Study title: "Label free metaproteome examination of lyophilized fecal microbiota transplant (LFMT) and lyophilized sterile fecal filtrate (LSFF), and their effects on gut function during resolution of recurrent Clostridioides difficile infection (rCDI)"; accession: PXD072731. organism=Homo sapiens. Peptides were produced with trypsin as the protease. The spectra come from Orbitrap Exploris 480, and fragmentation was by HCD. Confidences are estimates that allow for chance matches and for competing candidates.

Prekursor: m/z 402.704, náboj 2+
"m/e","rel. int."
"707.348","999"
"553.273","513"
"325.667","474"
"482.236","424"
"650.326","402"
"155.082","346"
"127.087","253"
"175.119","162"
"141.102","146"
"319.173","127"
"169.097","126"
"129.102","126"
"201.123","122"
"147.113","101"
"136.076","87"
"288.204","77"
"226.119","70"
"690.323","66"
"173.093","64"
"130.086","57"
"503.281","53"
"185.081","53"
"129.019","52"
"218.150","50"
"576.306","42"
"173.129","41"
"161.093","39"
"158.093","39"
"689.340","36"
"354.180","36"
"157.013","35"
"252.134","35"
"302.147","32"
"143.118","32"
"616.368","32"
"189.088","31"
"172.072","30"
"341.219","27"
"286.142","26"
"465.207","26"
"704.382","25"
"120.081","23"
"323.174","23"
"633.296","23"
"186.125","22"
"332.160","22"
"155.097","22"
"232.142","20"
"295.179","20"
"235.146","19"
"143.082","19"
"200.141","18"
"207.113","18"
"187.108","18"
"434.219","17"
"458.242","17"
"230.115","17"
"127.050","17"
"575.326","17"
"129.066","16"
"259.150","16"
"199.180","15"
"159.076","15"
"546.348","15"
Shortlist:
1. PGPAYSGR (very strong, 99%)
Mods: none; Monoisotopic mass: 803.3926 Da; Explained intensity: 76%; Cleavages seen: 7 of 7; Specificity: one end was not made by the enzyme; Stretches of unproven order: none
Marked peaks: a2 at 127.087, imm Y at 136.076, int PA-CO at 141.102, b2 at 155.082, y1-NH3 at 158.093, int PA at 169.097, y1 at 175.119, int GPA at 226.119, y2 at 232.142, b3 at 252.134, a4 at 295.179, y3-NH3 at 302.147, y3 at 319.173, b4 at 323.174, y6 2+ at 325.667, int PAY at 332.160, y7 2+ at 354.180, y4-NH3 at 465.207, y4 at 482.236, y5 at 553.273, y6-NH3 at 633.296, y6 at 650.326, y7-H2O at 689.340, y7-NH3 at 690.323, y7 at 707.348